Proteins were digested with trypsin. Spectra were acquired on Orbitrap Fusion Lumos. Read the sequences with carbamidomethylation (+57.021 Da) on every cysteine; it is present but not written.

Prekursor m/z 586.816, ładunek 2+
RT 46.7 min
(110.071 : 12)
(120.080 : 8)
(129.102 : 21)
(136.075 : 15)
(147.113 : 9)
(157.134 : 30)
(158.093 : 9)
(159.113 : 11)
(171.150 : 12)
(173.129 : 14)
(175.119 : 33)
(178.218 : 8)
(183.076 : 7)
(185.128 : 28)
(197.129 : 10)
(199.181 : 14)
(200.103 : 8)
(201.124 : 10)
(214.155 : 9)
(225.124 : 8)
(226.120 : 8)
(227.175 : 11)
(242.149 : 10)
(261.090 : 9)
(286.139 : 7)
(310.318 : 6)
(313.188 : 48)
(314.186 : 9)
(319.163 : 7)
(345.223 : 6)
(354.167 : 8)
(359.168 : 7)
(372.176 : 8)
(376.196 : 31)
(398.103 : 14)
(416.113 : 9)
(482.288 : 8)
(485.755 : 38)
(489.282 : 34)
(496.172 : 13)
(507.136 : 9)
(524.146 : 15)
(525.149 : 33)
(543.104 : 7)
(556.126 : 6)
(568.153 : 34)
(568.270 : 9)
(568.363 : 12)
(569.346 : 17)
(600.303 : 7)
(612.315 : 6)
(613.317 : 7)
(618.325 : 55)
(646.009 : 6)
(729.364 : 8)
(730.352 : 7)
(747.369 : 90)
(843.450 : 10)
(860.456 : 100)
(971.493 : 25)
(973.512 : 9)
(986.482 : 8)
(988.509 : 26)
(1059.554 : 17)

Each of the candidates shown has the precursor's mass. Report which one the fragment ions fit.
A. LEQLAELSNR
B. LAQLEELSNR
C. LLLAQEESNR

Answer: B, LAQLEELSNR. The counts of b and y ions that match are 5 for A, 10 for B and 4 for C.

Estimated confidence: high
Assignments: a2 at 157.134; y1-NH3 at 158.093; int. LS-CO at 173.129; y1 at 175.119; b2 at 185.128; int. AQ at 200.103; int. LS at 201.124; int. QL-CO at 214.155; int. QL at 242.149; b3 at 313.188; int. LEE-H2O at 354.167; y3-NH3 at 359.168; int. LEE at 372.176; y3 at 376.196; y8-H2O^2 at 485.755; y4 at 489.282; y5-H2O at 600.303; y5 at 618.325; y6-H2O at 729.364; y6-NH3 at 730.352; y6 at 747.369; y7 at 860.456; y8-NH3 at 971.493; y8 at 988.509; y9 at 1059.554